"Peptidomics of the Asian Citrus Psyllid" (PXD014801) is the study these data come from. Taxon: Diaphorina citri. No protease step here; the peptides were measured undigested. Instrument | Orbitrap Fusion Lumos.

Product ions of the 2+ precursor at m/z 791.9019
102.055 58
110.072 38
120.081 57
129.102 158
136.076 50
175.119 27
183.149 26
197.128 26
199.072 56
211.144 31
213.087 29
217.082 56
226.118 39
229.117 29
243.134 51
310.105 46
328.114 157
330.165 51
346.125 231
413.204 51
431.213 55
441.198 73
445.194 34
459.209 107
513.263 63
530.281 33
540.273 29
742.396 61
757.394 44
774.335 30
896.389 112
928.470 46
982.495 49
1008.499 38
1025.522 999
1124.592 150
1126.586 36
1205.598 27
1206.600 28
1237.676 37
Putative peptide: ESEIVPWSFFSVR [0.99]
Modified residues: none | Calculated monoisotopic mass: 1581.7827 Da | Error: +4.1 ppm | Backbone bonds with an ion: 7 of 12 | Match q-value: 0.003 | Residues whose order the peaks leave open: E1-S2, S8-V12
Peak identities: y1 +R at 175.119, y6 at 742.396, y7 +W at 928.470, y8 +P at 1025.522, y8^2+ at 513.263, y9 +V at 1124.592, y10 +I at 1237.676, b2 +ES at 217.082, b3 +E at 346.125, b4 +I at 459.209, y8-17 at 1008.499, b2-18 at 199.072, b3-18 at 328.114, b4-18 at 441.198, a1 at 102.055, a4 at 431.213, int(VP) at 197.128, int(EI) at 243.134, int(SEI) at 330.165, imm. F at 120.081